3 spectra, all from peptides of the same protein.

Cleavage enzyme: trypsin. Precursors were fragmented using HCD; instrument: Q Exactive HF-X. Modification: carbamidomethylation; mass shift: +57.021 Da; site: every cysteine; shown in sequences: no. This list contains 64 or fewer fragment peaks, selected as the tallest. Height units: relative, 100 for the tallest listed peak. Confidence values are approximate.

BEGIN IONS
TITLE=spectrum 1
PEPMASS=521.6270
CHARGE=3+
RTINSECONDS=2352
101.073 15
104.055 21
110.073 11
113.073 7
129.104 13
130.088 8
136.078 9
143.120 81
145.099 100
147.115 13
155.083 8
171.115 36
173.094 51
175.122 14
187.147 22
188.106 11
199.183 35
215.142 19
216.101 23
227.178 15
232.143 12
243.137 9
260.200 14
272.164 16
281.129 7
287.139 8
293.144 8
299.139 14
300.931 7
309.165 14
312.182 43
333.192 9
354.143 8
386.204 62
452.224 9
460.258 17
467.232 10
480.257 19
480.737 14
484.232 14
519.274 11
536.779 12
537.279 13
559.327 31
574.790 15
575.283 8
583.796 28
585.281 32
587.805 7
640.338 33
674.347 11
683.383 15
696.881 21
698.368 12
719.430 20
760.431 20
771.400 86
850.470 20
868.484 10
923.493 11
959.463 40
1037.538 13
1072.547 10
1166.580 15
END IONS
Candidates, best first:
* AVIIENYGGKEELK - very strong
Marked peaks: y1 at 147.115 | y2 at 260.200 | y7 at 760.431 | y8 at 923.493 | y9 at 1037.538 | y9^2 at 519.274 | y10 at 1166.580 | y10^2 at 583.796 | y11^2 at 640.338 | y12^2 at 696.881 | b2 at 171.115 | y1-18 at 129.104 | y1-17 at 130.088 | y10-18^2 at 574.790 | y10-17^2 at 575.283 | a2 at 143.120 | imm(Y) at 136.078
Probably co-isolated: TANTTIGMPGHFSAR (3+, m/z 520.93): b2 at 173.094 | y1 at 175.122 | b3 at 287.139 | y3 at 333.192 | y6 at 674.347 | y7 at 771.400 | y9 at 959.463 | y10 at 1072.547

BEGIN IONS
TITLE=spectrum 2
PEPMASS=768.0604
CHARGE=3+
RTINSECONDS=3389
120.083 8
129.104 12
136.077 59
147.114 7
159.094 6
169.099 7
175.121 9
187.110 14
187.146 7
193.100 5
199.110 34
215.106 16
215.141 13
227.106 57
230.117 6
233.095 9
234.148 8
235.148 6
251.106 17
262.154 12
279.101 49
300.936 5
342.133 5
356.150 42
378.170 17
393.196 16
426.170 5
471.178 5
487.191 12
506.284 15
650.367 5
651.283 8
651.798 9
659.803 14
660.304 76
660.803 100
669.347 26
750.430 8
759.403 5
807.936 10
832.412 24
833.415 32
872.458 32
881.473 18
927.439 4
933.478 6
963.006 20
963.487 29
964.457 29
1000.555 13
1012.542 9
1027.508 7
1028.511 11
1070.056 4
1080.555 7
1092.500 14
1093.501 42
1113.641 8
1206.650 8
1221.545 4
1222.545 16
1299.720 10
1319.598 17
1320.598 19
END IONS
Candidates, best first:
* YDVYFDSIWLKPNGEQLSK - very strong
Marked peaks: y1 at 147.114 | y2 at 234.148 | y8 at 872.458 | y9 at 1000.555 | y10 at 1113.641 | y11 at 1299.720 | y11^2 at 650.367 | y13^2 at 750.430 | y14^2 at 807.936 | y15^2 at 881.473 | y16^2 at 963.006 | y17^2 at 1012.542 | y18^2 at 1070.056 | b2 at 279.101 | b3 at 378.170 | y1-18 at 129.104 | a2 at 251.106 | internal YFD at 426.170 | imm(F) at 120.083 | imm(Y) at 136.077 | imm(W) at 159.094

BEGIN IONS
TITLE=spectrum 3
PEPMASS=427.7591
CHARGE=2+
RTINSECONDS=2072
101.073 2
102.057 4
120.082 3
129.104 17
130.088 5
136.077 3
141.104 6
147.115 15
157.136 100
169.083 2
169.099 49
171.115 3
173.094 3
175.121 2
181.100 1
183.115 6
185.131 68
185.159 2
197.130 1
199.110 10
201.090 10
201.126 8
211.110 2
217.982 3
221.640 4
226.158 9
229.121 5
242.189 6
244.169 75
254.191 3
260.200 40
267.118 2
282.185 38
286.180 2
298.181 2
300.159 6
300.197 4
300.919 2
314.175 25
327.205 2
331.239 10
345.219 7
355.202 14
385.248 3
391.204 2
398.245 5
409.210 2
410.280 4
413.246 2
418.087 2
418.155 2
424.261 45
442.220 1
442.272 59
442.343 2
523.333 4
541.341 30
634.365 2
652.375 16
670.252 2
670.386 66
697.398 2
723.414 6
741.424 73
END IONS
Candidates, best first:
* LAEVPTPK - very strong
Marked peaks: y1 at 147.115 | y2 at 244.169 | y3 at 345.219 | y4 at 442.272 | y4^2 at 221.640 | y5 at 541.341 | y6 at 670.386 | y7 at 741.424 | b2 at 185.131 | b3 at 314.175 | b4 at 413.246 | y1-18 at 129.104 | y1-17 at 130.088 | y2-18 at 226.158 | y3-18 at 327.205 | y4-18 at 424.261 | y5-18 at 523.333 | y6-18 at 652.375 | y7-18 at 723.414 | a2 at 157.136 | a3 at 286.180 | a4 at 385.248 | internal PT-28 at 171.115 | internal AE-28 at 173.094 | internal PT-18 at 181.100 | internal VP at 197.130 | internal PT at 199.110 | internal AE at 201.090 | internal EV-28 at 201.126 | internal EV-18 at 211.110 | internal EV at 229.121 | internal VPT at 298.181 | internal AEV at 300.159 | imm(E) at 102.057

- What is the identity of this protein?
  NADP-dependent oxidoreductase (RAK27_09380, A0AAW9K3T0, Carnobacterium maltaromaticum).

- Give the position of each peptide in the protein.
  AVIIENYGGKEELK (3-16), LAEVPTPK (17-24), YDVYFDSIWLKPNGEQLSK (248-266).

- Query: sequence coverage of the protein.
  The sequence coverage is 41 of 312 residues, equal to 13%.